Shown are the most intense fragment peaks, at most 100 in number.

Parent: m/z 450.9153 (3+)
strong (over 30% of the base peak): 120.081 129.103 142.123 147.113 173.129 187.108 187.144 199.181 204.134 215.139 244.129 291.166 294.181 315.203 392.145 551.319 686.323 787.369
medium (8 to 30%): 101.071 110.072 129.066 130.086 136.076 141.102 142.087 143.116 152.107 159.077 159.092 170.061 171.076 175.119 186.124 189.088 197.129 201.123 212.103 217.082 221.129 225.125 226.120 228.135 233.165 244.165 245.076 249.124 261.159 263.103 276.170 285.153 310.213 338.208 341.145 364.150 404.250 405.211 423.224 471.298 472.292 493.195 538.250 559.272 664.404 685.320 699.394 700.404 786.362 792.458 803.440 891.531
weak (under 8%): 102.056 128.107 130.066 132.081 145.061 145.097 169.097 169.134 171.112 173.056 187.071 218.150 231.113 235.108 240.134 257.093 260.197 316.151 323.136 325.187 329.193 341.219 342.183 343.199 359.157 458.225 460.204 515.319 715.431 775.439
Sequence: TDGK(cm)VQIFLSGK - 75%
Measured neutral mass: 1349.724 Da
Peak assignments:
147.113 y1
204.134 y2
291.166 y3
404.250 y4
551.319 y5
664.404 y6
792.458 y7
891.531 y8
217.082 b2
460.204 b4
559.272 b5
129.103 y1-H2O
130.086 y1-NH3
186.124 y2-H2O
187.108 y2-NH3
775.439 y7-NH3
189.088 a2
341.219 internal-VQI
343.199 internal-GK(cm)V
359.157 internal-DGK(cm)
405.211 internal-FLSG
458.225 internal-DGK(cm)V
101.071 Imm-Q
120.081 Imm-F

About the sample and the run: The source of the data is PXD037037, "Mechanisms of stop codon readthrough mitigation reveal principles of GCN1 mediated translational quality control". Organisms in this study: Caenorhabditis elegans and Homo sapiens. Enzyme used for proteolysis: trypsin. Measured on Q Exactive HF (HCD).